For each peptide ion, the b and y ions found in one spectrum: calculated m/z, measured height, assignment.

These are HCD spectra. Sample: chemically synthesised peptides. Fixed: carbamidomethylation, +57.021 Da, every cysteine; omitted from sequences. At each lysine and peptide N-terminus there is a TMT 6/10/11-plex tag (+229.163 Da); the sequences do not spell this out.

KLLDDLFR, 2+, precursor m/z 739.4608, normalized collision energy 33
mz: 175.119; ab: 41; id: y1
mz: 322.187; ab: 6; id: y2
mz: 435.271; ab: 100; id: y3
mz: 464.815; ab: 9; id: b4++
mz: 522.329; ab: 29; id: b5++
mz: 550.298; ab: 77; id: y4
mz: 578.871; ab: 15; id: b6++
mz: 587.428; ab: 16; id: b1
mz: 652.405; ab: 16; id: b7++
mz: 665.325; ab: 4; id: y5
mz: 700.512; ab: 7; id: b2
mz: 778.409; ab: 4; id: y6
mz: 813.596; ab: 6; id: b3
mz: 891.493; ab: 8; id: y7
mz: 928.623; ab: 46; id: b4
mz: 1043.650; ab: 49; id: b5
mz: 1156.734; ab: 5; id: b6
mz: 1303.803; ab: 11; id: b7

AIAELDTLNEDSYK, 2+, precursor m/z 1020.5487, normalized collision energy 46
mz: 301.207; ab: 100; id: b1
mz: 376.276; ab: 24; id: y1
mz: 414.291; ab: 47; id: b2
mz: 485.328; ab: 29; id: b3
mz: 539.339; ab: 7; id: y2
mz: 614.371; ab: 25; id: b4
mz: 626.371; ab: 14; id: y3
mz: 727.455; ab: 4; id: b5
mz: 741.398; ab: 3; id: y4
mz: 842.482; ab: 14; id: b6
mz: 943.530; ab: 2; id: b7

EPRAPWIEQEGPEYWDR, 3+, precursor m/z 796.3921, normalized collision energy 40
mz: 175.119; ab: 100; id: y1
mz: 290.146; ab: 10; id: y2
mz: 306.687; ab: 34; id: b3++
mz: 342.206; ab: 3; id: b4++
mz: 359.213; ab: 64; id: b1
mz: 390.732; ab: 5; id: b5++
mz: 433.196; ab: 2; id: y6++
mz: 456.266; ab: 4; id: b2
mz: 476.225; ab: 11; id: y3
mz: 483.772; ab: 17; id: b6++
mz: 540.314; ab: 12; id: b7++
mz: 604.835; ab: 23; id: b8++
mz: 612.367; ab: 5; id: b3
mz: 639.289; ab: 25; id: y4
mz: 668.864; ab: 16; id: b9++
mz: 683.404; ab: 3; id: b4
mz: 733.385; ab: 12; id: b10++
mz: 761.896; ab: 18; id: b11++
mz: 768.331; ab: 4; id: y5
mz: 780.457; ab: 1; id: b5
mz: 810.423; ab: 2; id: b12++
mz: 865.384; ab: 9; id: y6
mz: 874.944; ab: 9; id: b13++
mz: 922.405; ab: 24; id: y7
mz: 956.476; ab: 1; id: b14++
mz: 966.536; ab: 5; id: b6
mz: 1014.982; ab: 10; id: y16++
mz: 1107.029; ab: 2; id: b16++
mz: 1179.506; ab: 5; id: y9
mz: 1208.662; ab: 3; id: b8
mz: 1308.549; ab: 6; id: y10
mz: 1421.633; ab: 2; id: y11

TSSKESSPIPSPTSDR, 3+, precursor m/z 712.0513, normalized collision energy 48
mz: 175.119; ab: 100; id: y1
mz: 288.143; ab: 2; id: y5++
mz: 290.146; ab: 7; id: y2
mz: 331.218; ab: 21; id: b1
mz: 377.178; ab: 8; id: y3
mz: 418.250; ab: 9; id: b2
mz: 431.774; ab: 9; id: b4++
mz: 478.226; ab: 5; id: y4
mz: 496.295; ab: 26; id: b5++
mz: 505.282; ab: 8; id: b3
mz: 539.811; ab: 26; id: b6++
mz: 575.278; ab: 23; id: y5
mz: 583.327; ab: 36; id: b7++
mz: 631.853; ab: 6; id: b8++
mz: 662.310; ab: 9; id: y6
mz: 688.395; ab: 7; id: b9++
mz: 759.363; ab: 38; id: y7
mz: 815.436; ab: 1; id: y13++
mz: 872.447; ab: 3; id: y8
mz: 902.468; ab: 2; id: y15++
mz: 969.500; ab: 10; id: y9
mz: 980.517; ab: 5; id: b15++
mz: 1056.532; ab: 3; id: y10
mz: 1078.615; ab: 3; id: b6
mz: 1143.564; ab: 4; id: y11

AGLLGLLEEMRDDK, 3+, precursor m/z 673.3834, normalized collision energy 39
mz: 301.207; ab: 33; id: b1
mz: 358.229; ab: 22; id: b2
mz: 376.276; ab: 84; id: y1
mz: 381.719; ab: 5; id: y4++
mz: 447.239; ab: 100; id: y5++
mz: 471.313; ab: 40; id: b3
mz: 491.303; ab: 36; id: y2
mz: 511.761; ab: 36; id: y6++
mz: 576.282; ab: 3; id: y7++
mz: 584.397; ab: 25; id: b4
mz: 606.330; ab: 35; id: y3
mz: 632.824; ab: 4; id: y8++
mz: 641.418; ab: 55; id: b5
mz: 689.366; ab: 3; id: y9++
mz: 706.910; ab: 4; id: b11++
mz: 717.877; ab: 11; id: y10++
mz: 754.502; ab: 43; id: b6
mz: 762.431; ab: 1; id: y4
mz: 764.424; ab: 11; id: b12++
mz: 774.419; ab: 11; id: y11++
mz: 821.937; ab: 19; id: b13++
mz: 830.961; ab: 15; id: y12++
mz: 859.471; ab: 11; id: y13++
mz: 867.586; ab: 12; id: b7
mz: 893.471; ab: 2; id: y5
mz: 996.629; ab: 13; id: b8
mz: 1125.672; ab: 9; id: b9
mz: 1151.556; ab: 2; id: y7
mz: 1256.712; ab: 1; id: b10
mz: 1434.746; ab: 1; id: y10

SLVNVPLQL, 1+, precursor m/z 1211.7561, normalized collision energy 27
mz: 260.160; ab: 1; id: y2
mz: 317.202; ab: 1; id: b1
mz: 430.286; ab: 4; id: b2
mz: 470.297; ab: 10; id: y4
mz: 529.355; ab: 12; id: b3
mz: 569.366; ab: 2; id: y5
mz: 643.398; ab: 27; id: b4
mz: 742.466; ab: 100; id: b5
mz: 839.519; ab: 1; id: b6
mz: 952.603; ab: 8; id: b7
mz: 1080.661; ab: 12; id: b8

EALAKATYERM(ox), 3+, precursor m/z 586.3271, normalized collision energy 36
mz: 166.053; ab: 59; id: y1
mz: 322.154; ab: 15; id: y2
mz: 359.213; ab: 65; id: b1
mz: 430.250; ab: 33; id: b2
mz: 486.318; ab: 59; id: b5++
mz: 521.837; ab: 48; id: b6++
mz: 543.334; ab: 37; id: b3
mz: 572.361; ab: 100; id: b7++
mz: 614.371; ab: 22; id: b4
mz: 653.892; ab: 48; id: b8++
mz: 664.366; ab: 7; id: y9++
mz: 699.884; ab: 9; id: y10++
mz: 718.414; ab: 89; id: b9++

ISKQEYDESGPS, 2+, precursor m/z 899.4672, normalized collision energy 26
mz: 203.103; ab: 14; id: y2
mz: 260.124; ab: 4; id: y3
mz: 343.254; ab: 6; id: b1
mz: 347.156; ab: 3; id: y4
mz: 430.286; ab: 2; id: b2
mz: 476.199; ab: 2; id: y5
mz: 604.358; ab: 9; id: b6++
mz: 661.871; ab: 100; id: b7++
mz: 726.393; ab: 61; id: b8++
mz: 754.289; ab: 3; id: y7
mz: 769.909; ab: 72; id: b9++
mz: 787.544; ab: 3; id: b3
mz: 798.419; ab: 90; id: b10++
mz: 846.946; ab: 21; id: b11++
mz: 915.603; ab: 5; id: b4
mz: 1044.645; ab: 8; id: b5
mz: 1207.709; ab: 5; id: b6
mz: 1322.736; ab: 11; id: b7
mz: 1368.648; ab: 4; id: y10
mz: 1451.778; ab: 11; id: b8
mz: 1455.680; ab: 17; id: y11
mz: 1538.810; ab: 7; id: b9
mz: 1595.832; ab: 13; id: b10

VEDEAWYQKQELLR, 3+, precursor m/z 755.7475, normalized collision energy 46
mz: 175.119; ab: 87; id: y1
mz: 288.203; ab: 9; id: y2
mz: 329.239; ab: 35; id: b1
mz: 401.287; ab: 22; id: y3
mz: 458.281; ab: 26; id: b2
mz: 530.330; ab: 7; id: y4
mz: 573.308; ab: 100; id: b3
mz: 658.388; ab: 10; id: y5
mz: 702.351; ab: 82; id: b4
mz: 773.388; ab: 75; id: b5
mz: 804.427; ab: 3; id: b9++
mz: 868.456; ab: 3; id: b10++
mz: 959.467; ab: 21; id: b6
mz: 1015.646; ab: 3; id: y6
mz: 1122.531; ab: 8; id: b7
mz: 1143.705; ab: 3; id: y7
mz: 1250.589; ab: 6; id: b8
mz: 1306.768; ab: 5; id: y8

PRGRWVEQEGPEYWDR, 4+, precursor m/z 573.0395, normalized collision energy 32
mz: 175.119; ab: 100; id: y1
mz: 290.146; ab: 19; id: y2
mz: 320.148; ab: 6; id: y4++
mz: 348.727; ab: 4; id: b4++
mz: 370.884; ab: 20; id: b7+++
mz: 413.570; ab: 25; id: b8+++
mz: 433.196; ab: 32; id: y6++
mz: 456.584; ab: 34; id: b9+++
mz: 461.706; ab: 2; id: y7++
mz: 475.591; ab: 94; id: b10+++
mz: 476.225; ab: 54; id: y3
mz: 507.942; ab: 10; id: b11+++
mz: 550.956; ab: 39; id: b12+++
mz: 555.822; ab: 27; id: b7++
mz: 605.311; ab: 3; id: b13+++
mz: 619.851; ab: 18; id: b8++
mz: 639.289; ab: 75; id: y4
mz: 684.373; ab: 36; id: b9++
mz: 712.883; ab: 96; id: b10++
mz: 768.331; ab: 33; id: y5
mz: 825.931; ab: 31; id: b12++
mz: 865.384; ab: 22; id: y6
mz: 907.463; ab: 4; id: b13++
mz: 922.405; ab: 9; id: y7

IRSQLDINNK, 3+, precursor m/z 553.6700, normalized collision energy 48
mz: 250.181; ab: 30; id: b2++
mz: 293.697; ab: 14; id: b3++
mz: 343.254; ab: 26; id: b1
mz: 357.727; ab: 20; id: b4++
mz: 376.276; ab: 39; id: y1
mz: 414.269; ab: 6; id: b5++
mz: 471.782; ab: 100; id: b6++
mz: 490.319; ab: 25; id: y2
mz: 499.355; ab: 5; id: b2
mz: 528.324; ab: 4; id: b7++
mz: 585.346; ab: 5; id: b8++
mz: 586.387; ab: 24; id: b3
mz: 604.362; ab: 24; id: y3
mz: 714.446; ab: 7; id: b4
mz: 717.446; ab: 9; id: y4
mz: 827.530; ab: 3; id: b5
mz: 832.473; ab: 4; id: y5
mz: 942.557; ab: 25; id: b6
mz: 1055.641; ab: 1; id: b7
mz: 1169.684; ab: 2; id: b8

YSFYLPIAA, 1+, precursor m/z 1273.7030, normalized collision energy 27
mz: 371.229; ab: 4; id: y4
mz: 393.234; ab: 4; id: b1
mz: 480.266; ab: 4; id: b2
mz: 484.313; ab: 2; id: y5
mz: 627.334; ab: 11; id: b3
mz: 790.397; ab: 41; id: b4
mz: 903.481; ab: 100; id: b5
mz: 1000.534; ab: 3; id: b6
mz: 1113.618; ab: 12; id: b7
mz: 1184.655; ab: 10; id: b8

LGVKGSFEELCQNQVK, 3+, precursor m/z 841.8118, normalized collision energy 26
mz: 343.254; ab: 17; id: b1
mz: 376.276; ab: 100; id: y1
mz: 400.276; ab: 5; id: b2
mz: 423.256; ab: 6; id: y5++
mz: 428.805; ab: 16; id: b4++
mz: 457.315; ab: 7; id: b5++
mz: 475.344; ab: 57; id: y2
mz: 499.344; ab: 7; id: b3
mz: 500.831; ab: 12; id: b6++
mz: 503.271; ab: 17; id: y6++
mz: 559.813; ab: 4; id: y7++
mz: 574.366; ab: 17; id: b7++
mz: 603.403; ab: 37; id: y3
mz: 638.887; ab: 52; id: b8++
mz: 703.408; ab: 85; id: b9++
mz: 717.446; ab: 61; id: y4
mz: 759.950; ab: 97; id: b10++
mz: 839.966; ab: 69; id: b11++
mz: 845.504; ab: 38; id: y5
mz: 856.602; ab: 3; id: b4
mz: 903.995; ab: 80; id: b12++
mz: 961.016; ab: 57; id: b13++
mz: 1005.535; ab: 47; id: y6
mz: 1013.046; ab: 13; id: y13++
mz: 1025.046; ab: 84; id: b14++
mz: 1074.580; ab: 68; id: b15++
mz: 1091.091; ab: 33; id: y15++
mz: 1118.619; ab: 17; id: y7
mz: 1247.661; ab: 13; id: y8
mz: 1276.767; ab: 8; id: b8
mz: 1376.704; ab: 6; id: y9
mz: 1405.809; ab: 6; id: b9
mz: 1518.893; ab: 9; id: b10
mz: 1678.924; ab: 4; id: b11

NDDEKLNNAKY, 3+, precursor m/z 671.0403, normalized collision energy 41
mz: 182.081; ab: 3; id: y1
mz: 344.213; ab: 24; id: b1
mz: 459.240; ab: 57; id: b2
mz: 476.277; ab: 6; id: y6++
mz: 530.787; ab: 24; id: b5++
mz: 539.339; ab: 33; id: y2
mz: 574.267; ab: 100; id: b3
mz: 587.329; ab: 8; id: b6++
mz: 610.376; ab: 27; id: y3
mz: 644.351; ab: 24; id: b7++
mz: 654.906; ab: 12; id: y7++
mz: 701.372; ab: 30; id: b8++
mz: 703.310; ab: 33; id: b4
mz: 719.427; ab: 17; id: y8++
mz: 724.419; ab: 23; id: y4
mz: 736.891; ab: 13; id: b9++
mz: 776.940; ab: 11; id: y9++
mz: 834.454; ab: 4; id: y10++
mz: 838.462; ab: 38; id: y5
mz: 951.546; ab: 20; id: y6
mz: 1060.568; ab: 5; id: b5
mz: 1173.652; ab: 3; id: b6
mz: 1287.694; ab: 4; id: b7
mz: 1401.737; ab: 4; id: b8
mz: 1472.775; ab: 3; id: b9